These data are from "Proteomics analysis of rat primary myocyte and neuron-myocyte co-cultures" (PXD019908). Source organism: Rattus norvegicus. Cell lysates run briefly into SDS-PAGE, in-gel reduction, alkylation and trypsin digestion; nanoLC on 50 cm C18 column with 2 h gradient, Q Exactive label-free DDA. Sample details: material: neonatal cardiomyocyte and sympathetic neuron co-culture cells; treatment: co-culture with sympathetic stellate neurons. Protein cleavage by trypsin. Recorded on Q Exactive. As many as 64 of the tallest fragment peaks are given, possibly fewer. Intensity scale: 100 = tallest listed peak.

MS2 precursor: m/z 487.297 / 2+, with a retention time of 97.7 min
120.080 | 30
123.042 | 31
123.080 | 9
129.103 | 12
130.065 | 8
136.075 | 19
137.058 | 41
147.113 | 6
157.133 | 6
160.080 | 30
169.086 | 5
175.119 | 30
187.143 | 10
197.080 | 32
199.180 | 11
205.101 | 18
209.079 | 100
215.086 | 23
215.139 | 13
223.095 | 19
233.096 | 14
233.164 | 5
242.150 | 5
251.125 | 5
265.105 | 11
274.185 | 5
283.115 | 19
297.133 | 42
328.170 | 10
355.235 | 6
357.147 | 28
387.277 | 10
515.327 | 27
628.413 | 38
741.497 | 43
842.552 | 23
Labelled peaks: 175.119 y1 +R, 274.185 y2 +V, 387.277 y3 +L, 515.327 y4 +Q, 628.413 y5 +L, 741.497 y6 +L, 842.552 y7 +T, 233.096 b2 +MT, 215.086 b2-H2O, 328.170 b3-H2O, 205.101 a2, 355.235 int LLQ
Proposed peptides:
1) MTLLQLVR, 99%
Mods: none | Molecular formula: C43H80N12O11S | Theoretical neutral mass: 972.5790 Da | Bond coverage: 7 of 7 | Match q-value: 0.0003 | Species: Rattus norvegicus | Observed mass: 972.579 Da | Order not shown by the fragments: none